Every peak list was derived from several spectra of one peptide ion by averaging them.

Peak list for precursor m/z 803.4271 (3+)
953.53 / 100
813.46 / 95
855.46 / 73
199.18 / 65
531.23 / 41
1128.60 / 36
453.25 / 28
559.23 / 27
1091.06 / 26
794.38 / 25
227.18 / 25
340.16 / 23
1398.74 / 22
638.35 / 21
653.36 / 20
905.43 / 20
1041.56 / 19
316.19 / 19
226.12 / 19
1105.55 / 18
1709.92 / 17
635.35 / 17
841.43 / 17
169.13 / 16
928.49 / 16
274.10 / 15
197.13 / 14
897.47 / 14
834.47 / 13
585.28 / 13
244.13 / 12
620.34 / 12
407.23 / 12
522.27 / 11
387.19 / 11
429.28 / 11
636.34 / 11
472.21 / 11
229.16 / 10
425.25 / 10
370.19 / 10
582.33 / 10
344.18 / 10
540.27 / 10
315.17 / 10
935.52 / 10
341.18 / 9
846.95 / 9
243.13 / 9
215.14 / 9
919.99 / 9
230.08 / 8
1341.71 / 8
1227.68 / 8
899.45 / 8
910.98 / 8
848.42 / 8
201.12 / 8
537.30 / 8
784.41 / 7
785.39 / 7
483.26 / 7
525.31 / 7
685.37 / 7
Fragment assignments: 813.46 [y7+] | 407.23 [y7++] | 928.49 [y8+] | 1128.60 [y10+] | 1227.68 [y11+] | 227.18 [b2+] | 846.95 [y16-H2O++] | 199.18 [a2+] | 230.08 [internal GGD] | 387.19 [internal TLGN(deam)]
Top hit: ILGGDLEPTLGN(deam)VSLDPNERIGK, probability 90%
Elemental formula: C104H174N28O37
Share of listed intensity explained: 24%
Protein: Probable ATP-binding protein YbiT (ybiT, P0A9U3)
Location: 46-68
Species: Escherichia coli

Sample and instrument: Sample source (organism): Escherichia coli. Fragmentation mode: HCD.